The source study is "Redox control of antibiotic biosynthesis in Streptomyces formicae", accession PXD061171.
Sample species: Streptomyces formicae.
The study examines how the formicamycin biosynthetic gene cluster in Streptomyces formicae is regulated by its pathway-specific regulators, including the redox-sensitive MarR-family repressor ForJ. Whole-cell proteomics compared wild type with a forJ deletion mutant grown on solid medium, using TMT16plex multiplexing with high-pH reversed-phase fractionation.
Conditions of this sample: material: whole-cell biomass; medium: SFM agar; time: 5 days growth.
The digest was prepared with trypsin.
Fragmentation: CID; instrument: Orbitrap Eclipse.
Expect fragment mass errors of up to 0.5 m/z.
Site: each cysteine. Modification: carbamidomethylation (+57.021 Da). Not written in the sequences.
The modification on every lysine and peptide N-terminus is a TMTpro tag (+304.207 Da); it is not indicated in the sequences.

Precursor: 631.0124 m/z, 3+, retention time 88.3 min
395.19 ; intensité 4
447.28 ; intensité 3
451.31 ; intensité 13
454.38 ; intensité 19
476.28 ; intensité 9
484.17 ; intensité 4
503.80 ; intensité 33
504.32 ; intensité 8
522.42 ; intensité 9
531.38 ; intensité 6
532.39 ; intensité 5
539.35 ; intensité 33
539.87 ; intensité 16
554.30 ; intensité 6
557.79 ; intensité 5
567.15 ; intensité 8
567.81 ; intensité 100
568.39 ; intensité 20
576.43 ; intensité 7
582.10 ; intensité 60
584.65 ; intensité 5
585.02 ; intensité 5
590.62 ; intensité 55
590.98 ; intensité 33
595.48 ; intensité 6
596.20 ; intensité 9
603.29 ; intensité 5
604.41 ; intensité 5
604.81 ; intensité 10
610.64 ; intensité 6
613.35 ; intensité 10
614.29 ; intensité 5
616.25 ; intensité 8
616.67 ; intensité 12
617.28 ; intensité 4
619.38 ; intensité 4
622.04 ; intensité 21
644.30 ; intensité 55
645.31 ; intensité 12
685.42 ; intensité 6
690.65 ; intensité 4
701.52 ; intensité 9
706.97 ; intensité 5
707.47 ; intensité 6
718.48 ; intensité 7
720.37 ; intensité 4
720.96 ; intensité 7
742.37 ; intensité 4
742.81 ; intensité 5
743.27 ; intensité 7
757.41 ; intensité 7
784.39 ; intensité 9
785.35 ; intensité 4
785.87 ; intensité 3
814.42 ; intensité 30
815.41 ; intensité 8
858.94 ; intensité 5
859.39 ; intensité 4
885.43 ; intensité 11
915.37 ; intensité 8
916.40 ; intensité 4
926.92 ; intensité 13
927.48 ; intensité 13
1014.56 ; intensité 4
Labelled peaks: y4+ (476.28), y6+ +PA (644.30), y7+ +L (757.41), y8+ +G (814.42), y9+ +A (885.43), b6++ (454.38), b7++ +V (503.80), b8++ +A (539.35), b9++ +G (567.81), y6+ M+1 (645.31), y8+ M+1 (815.41)
First choice: GVLFDAVAGLPADGER (strong)
Cleavages seen: 6 of 15; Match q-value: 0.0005; Organism: Streptomyces formicae; Measured neutral mass: 1890.015 Da